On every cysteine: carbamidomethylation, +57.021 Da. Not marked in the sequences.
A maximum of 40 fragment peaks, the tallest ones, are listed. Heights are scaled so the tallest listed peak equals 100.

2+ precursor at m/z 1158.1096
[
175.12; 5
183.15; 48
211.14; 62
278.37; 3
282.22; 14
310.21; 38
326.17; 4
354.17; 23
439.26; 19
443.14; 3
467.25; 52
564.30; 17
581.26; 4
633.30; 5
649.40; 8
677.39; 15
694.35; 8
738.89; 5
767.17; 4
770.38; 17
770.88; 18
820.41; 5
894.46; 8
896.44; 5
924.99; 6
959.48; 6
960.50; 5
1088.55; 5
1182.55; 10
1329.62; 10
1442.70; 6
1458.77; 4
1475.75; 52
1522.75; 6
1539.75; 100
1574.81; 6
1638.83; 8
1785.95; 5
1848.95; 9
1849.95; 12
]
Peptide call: [-17.0265]-QELLPLVPLFCQSLLEM[+15.9949]GTK
How sure: 99%
Order taken from the database: Q1-L3, C11-Q12, S13-L14, E16-K20
Marked peaks: 581.26 y5; 694.35 y6 +L; 894.46 y8 +SL; 1182.55 y10 +CQ; 1329.62 y11 +F; 1442.70 y12 +L; 1539.75 y13 +P; 770.38 y13(2+); 1638.83 y14 +V; 1848.95 y16 +PL; 924.99 y16(2+); 354.17 b3 +[-17.0265]-QEL; 467.25 b4 +L; 564.30 b5 +P; 677.39 b6 +L; 1475.75 y13-CH4SO; 1522.75 y13-NH3; 326.17 a3; 439.26 a4; 649.40 a6; 183.15 int(LP-CO); 211.14 int(LP); 310.21 int(PLV); 770.88 y13(2+) 13C; 1849.95 y16 13C

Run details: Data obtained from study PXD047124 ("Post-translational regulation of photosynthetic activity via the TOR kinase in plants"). The sample analysed here came from Nicotiana benthamiana. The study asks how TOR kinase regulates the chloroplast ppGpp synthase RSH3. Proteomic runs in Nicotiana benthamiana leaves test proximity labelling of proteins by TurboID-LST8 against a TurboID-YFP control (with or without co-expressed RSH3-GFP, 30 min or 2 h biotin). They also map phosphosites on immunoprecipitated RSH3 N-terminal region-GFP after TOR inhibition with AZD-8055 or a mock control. Sample details: material: leaf; treatment: biotin labelling; time: 2 h; extract: streptavidin enrichment of biotinylated proteins. enzyme=trypsin. Fragmentation: HCD; instrument: Q Exactive.